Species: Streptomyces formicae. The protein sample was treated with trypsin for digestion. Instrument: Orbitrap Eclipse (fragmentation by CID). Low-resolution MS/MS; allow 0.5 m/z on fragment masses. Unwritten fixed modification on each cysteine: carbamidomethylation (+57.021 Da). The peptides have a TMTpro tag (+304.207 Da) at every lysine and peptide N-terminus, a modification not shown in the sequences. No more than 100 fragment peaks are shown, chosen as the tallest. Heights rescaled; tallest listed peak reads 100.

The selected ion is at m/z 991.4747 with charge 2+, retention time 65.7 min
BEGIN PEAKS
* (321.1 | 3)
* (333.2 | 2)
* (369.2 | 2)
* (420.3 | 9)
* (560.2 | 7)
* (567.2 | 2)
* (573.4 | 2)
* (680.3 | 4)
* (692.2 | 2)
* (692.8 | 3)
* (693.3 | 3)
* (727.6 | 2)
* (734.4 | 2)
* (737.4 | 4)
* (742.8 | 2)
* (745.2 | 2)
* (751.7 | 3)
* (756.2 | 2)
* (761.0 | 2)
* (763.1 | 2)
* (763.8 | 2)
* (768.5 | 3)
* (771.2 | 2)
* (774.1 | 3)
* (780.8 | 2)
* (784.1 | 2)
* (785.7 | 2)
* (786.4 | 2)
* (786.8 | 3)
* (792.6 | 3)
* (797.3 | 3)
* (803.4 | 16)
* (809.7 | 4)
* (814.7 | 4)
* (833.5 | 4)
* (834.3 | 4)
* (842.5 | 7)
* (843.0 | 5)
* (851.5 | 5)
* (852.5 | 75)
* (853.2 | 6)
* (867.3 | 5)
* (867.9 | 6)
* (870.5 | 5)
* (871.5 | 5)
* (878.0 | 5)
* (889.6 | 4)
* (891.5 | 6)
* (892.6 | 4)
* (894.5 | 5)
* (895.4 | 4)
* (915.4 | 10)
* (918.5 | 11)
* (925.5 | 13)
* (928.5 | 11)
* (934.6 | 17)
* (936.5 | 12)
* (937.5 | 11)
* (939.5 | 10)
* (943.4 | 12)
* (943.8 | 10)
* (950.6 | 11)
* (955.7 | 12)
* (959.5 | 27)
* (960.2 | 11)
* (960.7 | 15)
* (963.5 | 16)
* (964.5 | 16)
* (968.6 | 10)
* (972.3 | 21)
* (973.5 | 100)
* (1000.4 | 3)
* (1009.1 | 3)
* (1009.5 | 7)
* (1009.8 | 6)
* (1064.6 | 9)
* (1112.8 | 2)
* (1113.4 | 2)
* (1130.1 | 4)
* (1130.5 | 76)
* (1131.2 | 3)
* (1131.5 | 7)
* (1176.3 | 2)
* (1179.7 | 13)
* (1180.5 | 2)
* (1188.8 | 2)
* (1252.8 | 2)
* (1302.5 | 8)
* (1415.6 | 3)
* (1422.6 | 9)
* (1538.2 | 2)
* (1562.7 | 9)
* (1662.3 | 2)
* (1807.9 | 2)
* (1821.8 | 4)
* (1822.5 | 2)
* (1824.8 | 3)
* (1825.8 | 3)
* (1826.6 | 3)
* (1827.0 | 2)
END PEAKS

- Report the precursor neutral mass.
  1980.935 Da, from (m/z − 1.00728) × 2.

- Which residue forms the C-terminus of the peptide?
  Arginine, symbol R.

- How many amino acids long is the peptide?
  Its length is 15 residues.

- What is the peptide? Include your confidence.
  DFLGDPDDQDSVQAR (prob. 99%)

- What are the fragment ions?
  * 1130.5 = y10
* 852.5 = b5
* 803.4 = y7
* 1179.7 = b8
* 918.5 = y8
* 1422.6 = b10
* 1562.7 = y14
* 1064.6 = b7
* 420.3 = b1
* 1302.5 = y12
* 560.2 = y5
* 680.3 = b3
* 737.4 = b4
* 1415.6 = y13
* 786.4 = y7-NH3
* 1807.9 = b14

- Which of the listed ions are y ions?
  y5, y7, y8, y10, y12, y13 and y14.

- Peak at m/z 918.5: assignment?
  The peak at m/z 918.5 is the ion y8, which here means the last 8 residues (DQDSVQAR), charge 1+.

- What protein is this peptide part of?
  Siderophore biosynthesis non-ribosomal peptide synthetase modules (KY5_0291, A0A291Q0P4), residues 177 to 191.